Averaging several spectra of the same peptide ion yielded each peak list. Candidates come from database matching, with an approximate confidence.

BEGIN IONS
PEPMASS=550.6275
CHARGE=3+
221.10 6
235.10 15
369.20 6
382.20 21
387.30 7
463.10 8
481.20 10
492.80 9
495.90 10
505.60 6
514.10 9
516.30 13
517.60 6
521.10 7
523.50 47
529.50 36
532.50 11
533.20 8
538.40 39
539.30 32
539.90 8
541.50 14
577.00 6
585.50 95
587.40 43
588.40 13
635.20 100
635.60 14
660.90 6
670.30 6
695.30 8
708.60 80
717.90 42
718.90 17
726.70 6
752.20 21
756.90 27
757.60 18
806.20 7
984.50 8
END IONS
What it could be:
  M[+15.9949]SFVGKPNSVAEIVR	almost certain
Modifications: oxidation on M1
Theoretical neutral mass: 1648.8607 Da
Share of listed intensity explained: 63%
Backbone bonds with an ion: 8 of 14
From protein: Vigilin 1 (vgl1, O59810)
Organism: Schizosaccharomyces pombe
Annotated peaks: b2 235.10; y3-H2O 369.20; b3 382.20; b4 481.20; y9++ 492.80; y4 516.30; b10-H2O++ 523.50; b10++ 532.50; b5 538.40; y11++ 585.50; y5 587.40; y5 iso1 588.40; y12++ 635.20; y13++ 708.60; y14++ 752.20; y9 984.50

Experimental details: The analysed material came from Schizosaccharomyces pombe. The peptide ions were fragmented by CID. Fragment masses are of low resolution, good to about 0.5 m/z.